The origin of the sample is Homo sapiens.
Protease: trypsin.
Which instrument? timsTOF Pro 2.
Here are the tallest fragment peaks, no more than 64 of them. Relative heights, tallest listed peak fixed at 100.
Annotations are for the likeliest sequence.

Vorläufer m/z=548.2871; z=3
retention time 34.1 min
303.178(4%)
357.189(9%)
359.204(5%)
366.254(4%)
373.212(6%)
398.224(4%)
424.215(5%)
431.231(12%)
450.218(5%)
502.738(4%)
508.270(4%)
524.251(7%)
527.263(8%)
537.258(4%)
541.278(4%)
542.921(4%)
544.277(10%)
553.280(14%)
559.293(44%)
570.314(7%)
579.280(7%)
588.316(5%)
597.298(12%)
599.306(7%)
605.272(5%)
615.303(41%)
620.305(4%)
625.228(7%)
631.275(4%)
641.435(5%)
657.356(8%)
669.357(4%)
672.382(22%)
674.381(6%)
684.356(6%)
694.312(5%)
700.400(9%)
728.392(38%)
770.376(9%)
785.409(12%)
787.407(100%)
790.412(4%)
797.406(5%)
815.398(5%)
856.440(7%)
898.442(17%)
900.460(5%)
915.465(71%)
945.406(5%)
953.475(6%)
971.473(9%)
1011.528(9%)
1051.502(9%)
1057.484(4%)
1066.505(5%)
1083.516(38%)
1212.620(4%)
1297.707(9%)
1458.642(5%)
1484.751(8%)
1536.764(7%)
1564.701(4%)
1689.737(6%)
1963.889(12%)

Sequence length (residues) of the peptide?
Length: 14 residues.

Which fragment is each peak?
303.178 y2 +QR; 431.231 y3 +Q; 559.293 y4 +Q; 672.382 y5 +L; 787.407 y6 +D; 915.465 y7 +Q; 544.277 b5; 615.303 b6 +A; 728.392 b7 +L; 856.440 b8 +Q; 971.473 b9 +D; 1212.620 b11 +LQ; 770.376 y6-NH3; 898.442 y7-NH3; 1011.528 y8-NH3; 597.298 b6-H2O; 953.475 b9-H2O; 700.400 a7

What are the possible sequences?
ASKEQALQDLQQQR, firm, 99%